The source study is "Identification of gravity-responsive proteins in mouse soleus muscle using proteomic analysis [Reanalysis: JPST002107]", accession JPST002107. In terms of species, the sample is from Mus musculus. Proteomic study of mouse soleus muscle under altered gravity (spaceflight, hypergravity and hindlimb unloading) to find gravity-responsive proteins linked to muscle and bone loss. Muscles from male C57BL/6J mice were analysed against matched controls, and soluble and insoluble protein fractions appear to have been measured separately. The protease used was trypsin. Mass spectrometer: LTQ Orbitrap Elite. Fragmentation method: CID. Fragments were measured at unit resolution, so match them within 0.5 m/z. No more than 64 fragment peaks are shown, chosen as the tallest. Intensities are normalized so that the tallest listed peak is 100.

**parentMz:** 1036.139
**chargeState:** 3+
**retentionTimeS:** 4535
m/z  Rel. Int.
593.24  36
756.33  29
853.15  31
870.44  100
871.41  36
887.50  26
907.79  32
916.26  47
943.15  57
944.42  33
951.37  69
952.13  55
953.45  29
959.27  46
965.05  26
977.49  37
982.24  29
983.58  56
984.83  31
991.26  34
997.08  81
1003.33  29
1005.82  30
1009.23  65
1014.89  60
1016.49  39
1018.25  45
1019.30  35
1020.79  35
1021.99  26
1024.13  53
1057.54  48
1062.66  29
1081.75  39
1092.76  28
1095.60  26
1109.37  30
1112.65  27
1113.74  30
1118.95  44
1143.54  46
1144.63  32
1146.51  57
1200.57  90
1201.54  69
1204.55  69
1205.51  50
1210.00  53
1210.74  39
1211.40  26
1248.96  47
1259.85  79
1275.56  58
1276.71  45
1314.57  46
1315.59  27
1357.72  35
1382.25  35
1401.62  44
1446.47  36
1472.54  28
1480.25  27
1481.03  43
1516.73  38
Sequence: LTEDEVEKLM(ox)AGQEDSNGC(cam)INYEAFVK via the M+1 peak
Confidence in the match: more likely than not, 80%
Ion assignments:
593.24 y5
756.33 y6
870.44 y7
983.58 y8
1143.54 y9
1200.57 y10
1314.57 y11
1401.62 y12
1516.73 y13
951.37 y17++
1081.75 y19++
1210.00 y21++
1259.85 y22++
1446.47 y25++
944.42 b8
1057.54 b9
1204.55 b10
1275.56 b11
853.15 b15++
953.45 b17++
982.24 b18++
1118.95 b20++
1480.25 b26++
887.50 y15++ or b16-H2O++
871.41 y7 M+1
1144.63 y9 M+1
1201.54 y10 M+1
1205.51 b10 M+1
1276.71 b11 M+1